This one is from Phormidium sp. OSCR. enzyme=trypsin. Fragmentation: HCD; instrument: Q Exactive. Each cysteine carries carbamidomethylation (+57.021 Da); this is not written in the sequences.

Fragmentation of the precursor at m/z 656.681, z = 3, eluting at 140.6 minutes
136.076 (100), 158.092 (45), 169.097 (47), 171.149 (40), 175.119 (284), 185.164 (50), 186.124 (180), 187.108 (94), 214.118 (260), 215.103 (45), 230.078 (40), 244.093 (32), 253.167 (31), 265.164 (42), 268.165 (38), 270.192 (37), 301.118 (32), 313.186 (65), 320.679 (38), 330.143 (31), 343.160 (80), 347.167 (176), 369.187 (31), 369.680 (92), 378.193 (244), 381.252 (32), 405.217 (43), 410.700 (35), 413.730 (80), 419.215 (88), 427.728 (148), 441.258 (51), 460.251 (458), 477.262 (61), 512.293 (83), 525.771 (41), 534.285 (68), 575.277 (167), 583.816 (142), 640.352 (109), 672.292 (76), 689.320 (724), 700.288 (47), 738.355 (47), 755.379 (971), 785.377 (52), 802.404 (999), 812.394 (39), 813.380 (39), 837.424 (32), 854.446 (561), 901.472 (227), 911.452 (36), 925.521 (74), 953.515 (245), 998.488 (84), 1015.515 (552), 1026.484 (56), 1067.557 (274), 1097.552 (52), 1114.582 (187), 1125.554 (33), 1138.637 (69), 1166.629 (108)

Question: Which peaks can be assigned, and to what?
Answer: y1 +R at 175.119 | y3 +GD at 347.167 | y4 +I at 460.251 | y5 +D at 575.277 | y6 +N at 689.320 | y7 +I at 802.404 | y8 +V at 901.472 | y9 +N at 1015.515 | y10 +V at 1114.582 | b2 +LR at 270.192 | b4 +GN at 441.258 | b5 +A at 512.293 | b6 +Q at 640.352 | b6^2 at 320.679 | b7 +D at 755.379 | b7^2 at 378.193 | b8 +V at 854.446 | b8^2 at 427.728 | b9 +V at 953.515 | b9^2 at 477.262 | b10 +N at 1067.557 | b10^2 at 534.285 | b11 +V at 1166.629 | b11^2 at 583.816 | y1-NH3 at 158.092 | y3-NH3 at 330.143 | y6-NH3 at 672.292 | y7-NH3 at 785.377 | y9-NH3 at 998.488 | y10-NH3 at 1097.552 | b2-NH3 at 253.167 | b7-NH3 at 738.355 | b7-H2O^2 at 369.187 | b7-NH3^2 at 369.680 | b8-NH3 at 837.424 | b8-NH3^2 at 419.215 | b10-NH3^2 at 525.771 | a9 at 925.521 | a11 at 1138.637 | int. VN-CO at 186.124 | int. DV-CO at 187.108 | int. VN at 214.118 | int. DV at 215.103 | int. ND at 230.078 | int. QD at 244.093 | int. VVN at 313.186 | int. QDV at 343.160

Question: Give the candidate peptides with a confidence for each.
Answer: LRGNAQDVVNVINDIGDR (0.99)

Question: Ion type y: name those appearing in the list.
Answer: y1, y3, y4, y5, y6, y7, y8, y9 and y10.

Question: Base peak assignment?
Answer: m/z 802.404 is due to y7, that is, the last 7 residues (INDIGDR), charge 1+.

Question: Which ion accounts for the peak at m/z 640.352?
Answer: m/z: 640.352 | Ion: b6 | Description: the first 6 residues (LRGNAQ), charge 1+